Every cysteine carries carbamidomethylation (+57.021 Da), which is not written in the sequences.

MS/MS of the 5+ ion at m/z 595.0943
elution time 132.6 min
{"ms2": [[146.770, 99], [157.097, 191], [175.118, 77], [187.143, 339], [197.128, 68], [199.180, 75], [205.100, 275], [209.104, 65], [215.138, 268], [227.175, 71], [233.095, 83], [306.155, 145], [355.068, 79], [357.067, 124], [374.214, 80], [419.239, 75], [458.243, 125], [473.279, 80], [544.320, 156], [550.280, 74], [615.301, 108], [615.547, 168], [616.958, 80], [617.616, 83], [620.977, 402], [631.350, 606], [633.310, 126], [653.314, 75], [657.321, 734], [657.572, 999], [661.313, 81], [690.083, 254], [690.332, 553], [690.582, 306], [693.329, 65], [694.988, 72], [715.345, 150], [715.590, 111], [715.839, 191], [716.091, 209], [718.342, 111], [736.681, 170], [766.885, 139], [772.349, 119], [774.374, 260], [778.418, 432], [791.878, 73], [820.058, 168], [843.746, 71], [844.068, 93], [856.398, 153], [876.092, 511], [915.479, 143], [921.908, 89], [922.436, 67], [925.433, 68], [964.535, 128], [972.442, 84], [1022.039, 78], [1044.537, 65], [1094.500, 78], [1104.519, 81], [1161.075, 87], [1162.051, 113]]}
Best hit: ITMPAHLMTDGRDPMLFEHFSAVAQR
ID confidence: 0.99
PTMs: none
Chemical formula: C130H203N37O37S3
Calculated monoisotopic mass: 2970.4303 Da
Precursor mass error: +1.6 ppm
Share of listed intensity explained: 46%
Cleavages seen: 15 of 25
Observed mass: 2970.435 Da
Order not shown by the fragments: I1-T2, M8-D10, G11-D13, P14-E18, A24-Q25
Peaks accounted for: 631.350 y6 | 876.092 y23(3+) | 778.418 y7 | 620.977 y16(3+) | 187.143 a2 | 205.100 int. TM-28 | 215.138 b2 | 774.374 y20(3+) | 736.681 y19(3+) | 820.058 y21(3+) | 544.320 y5 | 306.155 int. PAH | 915.479 y8 | 766.885 y13(2+) | 633.310 b6-18 | 458.243 y8(2+) | 1162.051 b20-18(2+) | 233.095 int. TM | 1104.519 y19(2+) | 374.214 y3 | 473.279 y4 | 175.118 y1 | 419.239 int. PAHL | 550.280 int. PAHLM | 843.746 y22(3+) | 197.128 b2-18 | 922.436 y16-17(2+) | 209.104 int. AH

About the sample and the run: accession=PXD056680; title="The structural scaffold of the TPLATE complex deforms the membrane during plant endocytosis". Sample species: Arabidopsis thaliana. Digestion enzyme: trypsin.